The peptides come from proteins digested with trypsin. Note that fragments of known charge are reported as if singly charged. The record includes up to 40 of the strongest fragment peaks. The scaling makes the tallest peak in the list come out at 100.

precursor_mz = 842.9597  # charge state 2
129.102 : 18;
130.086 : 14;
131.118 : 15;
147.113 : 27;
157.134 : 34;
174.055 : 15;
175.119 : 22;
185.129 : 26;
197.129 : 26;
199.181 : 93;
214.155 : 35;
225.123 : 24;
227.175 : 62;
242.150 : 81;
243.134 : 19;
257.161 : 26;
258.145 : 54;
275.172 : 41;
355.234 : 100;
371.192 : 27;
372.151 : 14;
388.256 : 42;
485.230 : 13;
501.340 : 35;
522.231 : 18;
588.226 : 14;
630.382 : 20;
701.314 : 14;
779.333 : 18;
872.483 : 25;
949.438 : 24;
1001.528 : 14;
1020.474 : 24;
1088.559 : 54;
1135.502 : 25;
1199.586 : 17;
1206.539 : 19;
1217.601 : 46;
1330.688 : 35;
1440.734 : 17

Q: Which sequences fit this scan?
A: ILQLESENQELIQK
Confidence: 99%
Runners-up: nothing close

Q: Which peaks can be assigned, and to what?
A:
y1-H2O 129.102
y1-NH3 130.086
y1 147.113
a2 199.181
LQ-CO internal 214.155
LE-H2O internal 225.123
b2 227.175
LQ internal 242.150
LE internal 243.134
y2-H2O 257.161
y2-NH3 258.145
y2 275.172
b3 355.234
QLE internal 371.192
ENQ internal 372.151
y3 388.256
y4 501.340
y5 630.382
y7 872.483
y8 1001.528
y9 1088.559
y10-H2O 1199.586
y10 1217.601
y11 1330.688
y12-H2O 1440.734

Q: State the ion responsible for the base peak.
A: m/z 355.234 represents b3, namely the first 3 residues (ILQ), charge 1+.

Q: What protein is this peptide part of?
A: Protein lava lamp-like (LOC118263635, A0A9R0CWJ0, Spodoptera frugiperda), residues 2303 to 2316; the same sequence is also encoded elsewhere (other genes: 1).

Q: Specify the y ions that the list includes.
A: y1, y2, y3, y4, y5, y7, y8, y9, y10 and y11.